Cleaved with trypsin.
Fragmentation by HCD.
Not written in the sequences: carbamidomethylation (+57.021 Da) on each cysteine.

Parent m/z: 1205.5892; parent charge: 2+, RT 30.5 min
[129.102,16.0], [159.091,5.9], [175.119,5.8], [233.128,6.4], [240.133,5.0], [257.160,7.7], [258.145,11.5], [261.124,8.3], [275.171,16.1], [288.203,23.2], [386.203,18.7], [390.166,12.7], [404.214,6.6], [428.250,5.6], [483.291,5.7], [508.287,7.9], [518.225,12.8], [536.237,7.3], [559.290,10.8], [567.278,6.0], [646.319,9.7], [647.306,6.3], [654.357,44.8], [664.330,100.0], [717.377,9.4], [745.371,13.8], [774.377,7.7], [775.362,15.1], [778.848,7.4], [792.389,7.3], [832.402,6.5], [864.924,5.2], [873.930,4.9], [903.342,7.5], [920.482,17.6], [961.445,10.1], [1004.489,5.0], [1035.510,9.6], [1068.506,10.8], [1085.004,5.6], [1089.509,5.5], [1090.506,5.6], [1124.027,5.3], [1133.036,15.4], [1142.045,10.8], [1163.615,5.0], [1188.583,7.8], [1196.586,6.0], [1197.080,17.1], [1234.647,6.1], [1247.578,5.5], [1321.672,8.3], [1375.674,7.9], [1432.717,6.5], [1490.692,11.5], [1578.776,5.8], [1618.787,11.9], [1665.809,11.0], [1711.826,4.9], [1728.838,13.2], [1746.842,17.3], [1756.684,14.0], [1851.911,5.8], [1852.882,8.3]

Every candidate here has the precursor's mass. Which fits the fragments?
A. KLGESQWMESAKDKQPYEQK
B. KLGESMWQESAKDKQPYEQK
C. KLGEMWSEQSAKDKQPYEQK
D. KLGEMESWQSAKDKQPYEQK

Candidate C: KLGEMWSEQSAKDKQPYEQK. Matched fragment ions of the b and y series: 20 for A, 23 for B, 26 for C and 24 for D.

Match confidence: secure
Peak annotations: {"y1-H2O": 129.102, "imm(W)": 159.091, "internal-PY-CO": 233.128, "y2-H2O": 257.160, "y2-NH3": 258.145, "internal-PY": 261.124, "y2": 275.171, "y3-H2O": 386.203, "internal-PYE": 390.166, "y3": 404.214, "b4": 428.250, "internal-QPYE": 518.225, "b5": 559.290, "y4": 567.278, "y5-H2O": 646.319, "y5-NH3": 647.306, "y5": 664.330, "a6": 717.377, "b6": 745.371, "y6-H2O": 774.377, "y6-NH3": 775.362, "y6": 792.389, "b7": 832.402, "b15-H2O++": 864.924, "b15++": 873.930, "y7": 920.482, "b8": 961.445, "y8": 1035.510, "b18++": 1068.506, "y18++": 1085.004, "b9": 1089.509, "b9 13C": 1090.506, "b19-NH3++": 1124.027, "y19-NH3++": 1133.036, "y9": 1163.615, "prec-H2O++": 1196.586, "prec-NH3++": 1197.080, "y10": 1234.647, "b11": 1247.578, "y11": 1321.672, "b12": 1375.674, "y12-NH3": 1432.717, "b13": 1490.692, "y13": 1578.776, "b14": 1618.787, "y14": 1665.809, "b15-H2O": 1728.838, "b15": 1746.842}